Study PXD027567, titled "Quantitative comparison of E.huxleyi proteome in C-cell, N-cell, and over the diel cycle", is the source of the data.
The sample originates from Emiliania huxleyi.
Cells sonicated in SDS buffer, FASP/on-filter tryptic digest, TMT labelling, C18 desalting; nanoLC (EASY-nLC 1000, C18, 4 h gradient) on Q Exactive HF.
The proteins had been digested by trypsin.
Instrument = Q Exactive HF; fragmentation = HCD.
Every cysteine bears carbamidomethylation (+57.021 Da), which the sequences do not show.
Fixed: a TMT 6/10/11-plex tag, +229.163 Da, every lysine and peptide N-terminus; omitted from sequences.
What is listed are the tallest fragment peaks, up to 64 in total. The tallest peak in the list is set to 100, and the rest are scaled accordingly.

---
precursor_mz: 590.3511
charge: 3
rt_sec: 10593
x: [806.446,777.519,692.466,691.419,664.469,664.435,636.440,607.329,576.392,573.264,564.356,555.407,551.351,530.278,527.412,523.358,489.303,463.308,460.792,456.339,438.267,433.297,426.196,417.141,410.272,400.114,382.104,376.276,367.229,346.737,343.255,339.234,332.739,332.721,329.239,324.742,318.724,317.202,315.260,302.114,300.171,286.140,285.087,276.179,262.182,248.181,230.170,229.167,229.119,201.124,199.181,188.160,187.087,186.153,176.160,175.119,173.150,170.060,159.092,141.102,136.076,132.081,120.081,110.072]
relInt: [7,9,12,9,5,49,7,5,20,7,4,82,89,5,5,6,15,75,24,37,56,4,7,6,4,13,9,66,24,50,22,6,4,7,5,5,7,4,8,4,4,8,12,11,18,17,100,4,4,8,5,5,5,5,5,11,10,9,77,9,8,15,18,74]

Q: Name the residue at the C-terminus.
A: The residue is lysine (K).

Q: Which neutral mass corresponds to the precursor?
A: Taking the proton mass 1.00728 off the m/z and then multiplying by 3 gives 1768.031 Da.

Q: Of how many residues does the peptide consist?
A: A total of 11 residues.

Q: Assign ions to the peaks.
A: y1 +K = 376.276, y2 +S = 463.308, y3 +L = 576.392, y4 +D = 691.419, y5 +D = 806.446, b1 +H = 367.229, b2 +A = 438.267, b3 +L = 551.351, b3^2+ = 276.179, b4 +I = 664.435, b4^2+ = 332.721, b5 +I = 777.519, a1 = 339.234, a2 = 410.272, a3 = 523.358, a4 = 636.440, internal-LS = 201.124, internal-DL = 229.119, internal-IW = 300.171, internal-WD = 302.114, internal-WDD = 417.141, imm(H) = 110.072, imm(W) = 159.092, tag ion = 230.170

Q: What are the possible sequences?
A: HALIIWDDLSK
Confidence: secure, 99%

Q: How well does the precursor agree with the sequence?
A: The error is +1.5 ppm relative to the theoretical m/z of 590.3502.

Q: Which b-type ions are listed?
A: b1, b2, b3, b4 and b5.